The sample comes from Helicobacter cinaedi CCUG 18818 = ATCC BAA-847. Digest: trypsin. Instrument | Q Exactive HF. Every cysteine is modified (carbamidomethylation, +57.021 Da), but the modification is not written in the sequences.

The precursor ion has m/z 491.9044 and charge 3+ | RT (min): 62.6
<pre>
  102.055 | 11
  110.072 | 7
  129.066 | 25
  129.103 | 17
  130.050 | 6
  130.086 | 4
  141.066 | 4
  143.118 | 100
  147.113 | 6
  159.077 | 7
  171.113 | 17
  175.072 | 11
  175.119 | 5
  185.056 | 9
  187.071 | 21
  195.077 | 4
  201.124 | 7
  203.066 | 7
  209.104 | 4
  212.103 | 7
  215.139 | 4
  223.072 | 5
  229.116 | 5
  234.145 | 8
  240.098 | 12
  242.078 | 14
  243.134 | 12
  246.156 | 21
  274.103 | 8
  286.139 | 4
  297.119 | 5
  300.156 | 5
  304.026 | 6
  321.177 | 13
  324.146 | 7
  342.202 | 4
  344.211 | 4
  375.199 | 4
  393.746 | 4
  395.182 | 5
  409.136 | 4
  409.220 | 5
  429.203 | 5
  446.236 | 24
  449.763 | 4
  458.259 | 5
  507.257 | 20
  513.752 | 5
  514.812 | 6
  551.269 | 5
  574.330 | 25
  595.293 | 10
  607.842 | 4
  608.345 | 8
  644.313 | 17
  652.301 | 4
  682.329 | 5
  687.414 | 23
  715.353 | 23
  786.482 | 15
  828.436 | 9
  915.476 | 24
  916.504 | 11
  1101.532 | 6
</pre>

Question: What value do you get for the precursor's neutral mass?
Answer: 1472.691 Da, where the mass equals 3 times (m/z − 1.00728).

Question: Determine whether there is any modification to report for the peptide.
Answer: The answer is no.

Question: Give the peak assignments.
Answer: 147.113 y1 +K; 234.145 y2 +S; 321.177 y3 +S; 507.257 y4 +W; 644.313 y5 +H; 715.353 y6 +A; 828.436 y7 +L; 915.476 y8 +S; 1101.532 y10 +GE; 551.269 y10++; 652.301 y12++ +DS; 171.113 b2 +GL; 286.139 b3 +D; 129.103 y1-H2O; 130.086 y1-NH3; 513.752 y9-H2O++; 143.118 a2; 274.103 int SGE; 395.182 int AHW; 409.220 int SLAH; 102.055 immonium E; 110.072 immonium H

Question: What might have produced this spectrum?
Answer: GLDSGESLAHWSSK - 0.99
Likely co-fragmented peptide: EQGELEVLKAEAR/3 at m/z 491.26, with 175.119 y1; 246.156 y2; 375.199 y3; 446.236 y4; 574.330 y5; 687.414 y6; 786.482 y7